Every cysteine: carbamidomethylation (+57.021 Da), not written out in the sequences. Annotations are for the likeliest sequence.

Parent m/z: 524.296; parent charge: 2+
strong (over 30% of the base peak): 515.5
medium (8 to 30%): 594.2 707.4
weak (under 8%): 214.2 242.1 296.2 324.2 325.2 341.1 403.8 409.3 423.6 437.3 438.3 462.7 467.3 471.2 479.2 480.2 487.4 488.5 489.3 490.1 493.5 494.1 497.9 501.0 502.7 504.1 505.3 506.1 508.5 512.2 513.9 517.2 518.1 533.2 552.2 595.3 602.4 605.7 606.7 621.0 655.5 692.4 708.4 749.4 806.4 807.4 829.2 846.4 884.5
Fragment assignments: y5 479.2; y6 594.2; y7 707.4; y8 806.4; y8(2+) 403.8; b3 341.1; b3-NH3 324.2; b4-NH3 437.3; precursor-H2O(2+) 515.5; b4-NH3 isotope 438.3; y5 isotope 480.2; y6 isotope 595.3; y7 isotope 708.4; y8 isotope 807.4
Putative IDs:
- QLVIDGGFAK	high
Monoisotopic mass: 1046.5760 Da | Matched intensity: 68% | Protein: Fructose-1,6-bisphosphatase class 3 (fbp, A0AAC9W1U4) | Location: 563-572 | Neutral mass: 1046.577 Da | Order taken from the database: Q1-L2, G6-K10

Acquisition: Sample organism: Eubacterium limosum. Experimental condition: strain: ATCC 8486; genome: CP019962.1; material: cells; treatment: gamma-butyrobetaine as growth substrate; dose: 50 mM; medium: defined anaerobic low salt medium. The proteins had been digested by trypsin. The mass spectrometer was Orbitrap Fusion. Expect fragment mass errors of up to 0.5 m/z.